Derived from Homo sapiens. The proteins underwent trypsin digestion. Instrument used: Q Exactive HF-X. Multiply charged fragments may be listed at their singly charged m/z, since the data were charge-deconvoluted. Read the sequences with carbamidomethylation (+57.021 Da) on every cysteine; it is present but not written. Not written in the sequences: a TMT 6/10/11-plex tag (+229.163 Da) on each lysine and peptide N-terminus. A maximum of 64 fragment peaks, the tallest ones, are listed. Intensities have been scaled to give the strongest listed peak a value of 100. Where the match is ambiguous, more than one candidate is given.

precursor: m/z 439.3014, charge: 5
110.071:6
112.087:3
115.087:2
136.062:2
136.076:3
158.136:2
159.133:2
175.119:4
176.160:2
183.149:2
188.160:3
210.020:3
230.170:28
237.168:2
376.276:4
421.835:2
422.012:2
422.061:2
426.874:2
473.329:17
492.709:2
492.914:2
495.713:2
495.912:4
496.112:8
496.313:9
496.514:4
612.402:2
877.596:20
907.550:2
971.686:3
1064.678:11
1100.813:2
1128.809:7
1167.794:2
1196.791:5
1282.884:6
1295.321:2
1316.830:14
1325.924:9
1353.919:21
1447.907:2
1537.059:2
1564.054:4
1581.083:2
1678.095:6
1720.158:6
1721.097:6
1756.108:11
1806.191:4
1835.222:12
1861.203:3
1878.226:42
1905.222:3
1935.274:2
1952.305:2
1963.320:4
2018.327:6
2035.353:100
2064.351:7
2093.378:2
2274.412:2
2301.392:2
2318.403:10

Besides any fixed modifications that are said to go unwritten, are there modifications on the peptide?
The answer is no.

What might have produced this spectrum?
AKLKPGAPLRPK (0.99)

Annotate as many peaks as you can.
230.170 (intact tag) | 1353.919 (b7) | 473.329 (y2) | 1064.678 (y8) | 1325.924 (a7) | 1128.809 (b4) | 1720.158 (b10) | 1282.884 (b6) | 376.276 (y1) | 1564.054 (b9) | 112.087 (Imm-R-17) | 1100.813 (a4) | 237.168 (y2(2+)) | 612.402 (y3-17)

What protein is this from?
Filamin-A (FLNA, P21333), residues 267 to 278.

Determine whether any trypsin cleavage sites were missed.
Number missed: 1, directly after K2.